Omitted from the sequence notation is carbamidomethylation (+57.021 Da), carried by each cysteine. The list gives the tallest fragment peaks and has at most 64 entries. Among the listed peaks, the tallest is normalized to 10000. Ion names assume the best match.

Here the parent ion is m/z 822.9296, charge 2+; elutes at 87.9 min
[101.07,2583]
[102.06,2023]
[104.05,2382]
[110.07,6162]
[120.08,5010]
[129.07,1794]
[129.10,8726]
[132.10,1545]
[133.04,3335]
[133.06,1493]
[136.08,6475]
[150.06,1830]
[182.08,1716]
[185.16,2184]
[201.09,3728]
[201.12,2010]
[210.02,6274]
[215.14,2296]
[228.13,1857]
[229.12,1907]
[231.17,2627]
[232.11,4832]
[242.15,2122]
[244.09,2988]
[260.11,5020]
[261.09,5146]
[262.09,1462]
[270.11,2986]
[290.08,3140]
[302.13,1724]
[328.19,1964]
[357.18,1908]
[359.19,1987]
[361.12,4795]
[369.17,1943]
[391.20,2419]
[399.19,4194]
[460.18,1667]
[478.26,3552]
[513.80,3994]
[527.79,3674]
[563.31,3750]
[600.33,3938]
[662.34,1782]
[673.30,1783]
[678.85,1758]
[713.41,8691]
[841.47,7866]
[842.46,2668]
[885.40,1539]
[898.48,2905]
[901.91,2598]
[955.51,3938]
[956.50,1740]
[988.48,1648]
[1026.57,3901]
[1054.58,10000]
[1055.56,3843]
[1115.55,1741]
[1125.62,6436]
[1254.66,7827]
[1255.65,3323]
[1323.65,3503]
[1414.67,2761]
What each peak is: y1 (132.10), y2 (231.17), y3 (391.20), b3 (359.19), b5 (600.33), b6 (713.41), b7 (841.47), b8 (898.48), b9 (955.51), b9²⁺ (478.26), b10 (1054.58), b10²⁺ (527.79), b11 (1125.62), b11²⁺ (563.31), b12 (1254.66), b13 (1414.67), internal GVA (228.13), internal GVAE (357.18), internal AEC (361.12), Q immonium (101.07), E immonium (102.06), M immonium (104.05), C(cam) immonium (133.04)
Sequence: MARQLIQGGVAECVL
ID confidence: confident, 99%
Not ruled out: none close
Theoretical neutral mass: 1643.8487 Da; Share of listed intensity explained: 42%; Cleavages seen: 11 of 14; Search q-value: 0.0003; Protein match: Sterol carrier protein 2 (SCP2, P22307); Species: Homo sapiens

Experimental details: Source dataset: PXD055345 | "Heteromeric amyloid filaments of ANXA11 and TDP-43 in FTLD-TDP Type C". The sample was taken from Homo sapiens. Recorded for this sample: material: prefrontal cortex, sarkosyl-insoluble filament extract; clinical group: FTLD-TDP type C; extract: sarkosyl-insoluble, chymotrypsin digest; fraction: 1. Digested with chymotrypsin. Tandem mass spectra were obtained on Q Exactive Plus by means of HCD fragmentation.